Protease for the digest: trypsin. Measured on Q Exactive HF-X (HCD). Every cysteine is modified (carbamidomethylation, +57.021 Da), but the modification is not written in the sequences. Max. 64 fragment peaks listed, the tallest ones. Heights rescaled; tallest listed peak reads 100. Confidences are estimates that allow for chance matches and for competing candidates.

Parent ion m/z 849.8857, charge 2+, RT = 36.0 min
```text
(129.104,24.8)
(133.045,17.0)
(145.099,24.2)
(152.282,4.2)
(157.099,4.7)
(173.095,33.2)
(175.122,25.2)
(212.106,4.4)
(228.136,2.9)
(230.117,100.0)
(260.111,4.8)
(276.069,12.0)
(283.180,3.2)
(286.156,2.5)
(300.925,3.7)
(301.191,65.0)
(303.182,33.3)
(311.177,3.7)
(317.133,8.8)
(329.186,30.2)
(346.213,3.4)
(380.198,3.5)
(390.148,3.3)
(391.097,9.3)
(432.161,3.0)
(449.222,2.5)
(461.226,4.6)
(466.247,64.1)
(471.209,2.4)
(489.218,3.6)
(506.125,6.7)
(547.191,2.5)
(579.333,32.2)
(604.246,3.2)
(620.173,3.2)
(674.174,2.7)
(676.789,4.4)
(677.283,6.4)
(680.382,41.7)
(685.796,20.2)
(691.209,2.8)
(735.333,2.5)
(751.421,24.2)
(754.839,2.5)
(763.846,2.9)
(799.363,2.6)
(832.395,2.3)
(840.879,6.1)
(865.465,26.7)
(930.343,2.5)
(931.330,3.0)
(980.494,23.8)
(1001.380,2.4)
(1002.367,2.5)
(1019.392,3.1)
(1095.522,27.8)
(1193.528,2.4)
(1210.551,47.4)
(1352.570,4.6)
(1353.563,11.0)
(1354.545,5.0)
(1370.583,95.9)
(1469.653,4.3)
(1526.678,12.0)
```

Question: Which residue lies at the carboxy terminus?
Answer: Arginine, i.e. R.

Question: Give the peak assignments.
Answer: 175.12 is y1 +R; 303.18 is y2 +Q; 466.25 is y3 +Y; 579.33 is y4 +L; 680.38 is y5 +T; 751.42 is y6 +A; 865.47 is y7 +N; 980.49 is y8 +D; 1095.52 is y9 +D; 1210.55 is y10 +D; 1370.58 is y11 +C; 685.80 is y11++; 1469.65 is y12 +V; 735.33 is y12++; 1526.68 is y13 +G; 763.85 is y13++; 799.36 is y14++ +A; 173.10 is b2 +TA; 230.12 is b3 +G; 329.19 is b4 +V; 489.22 is b5 +C; 604.25 is b6 +D; 1019.39 is b10; 286.16 is y2-NH3; 449.22 is y3-NH3; 1193.53 is y10-NH3; 1352.57 is y11-H2O; 1353.56 is y11-NH3; 676.79 is y11-H2O++; 677.28 is y11-NH3++; 754.84 is y13-H2O++; 212.11 is b3-H2O; 311.18 is b4-H2O; 471.21 is b5-H2O; 930.34 is b9-H2O; 931.33 is b9-NH3; 1001.38 is b10-H2O; 1002.37 is b10-NH3; 145.10 is a2; 301.19 is a4; 461.23 is a5; 840.88 is precursor-H2O++; 129.10 is int(GV-CO); 157.10 is int(GV); 228.14 is int(AGV); 260.11 is int(VC); 276.07 is int(CD); 317.13 is int(GVC); 391.10 is int(CDD); 432.16 is int(GVCD); 506.13 is int(CDDD); 133.05 is immonium C(cam)

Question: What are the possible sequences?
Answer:
1. TAGVCDDDNATLYQR - 0.99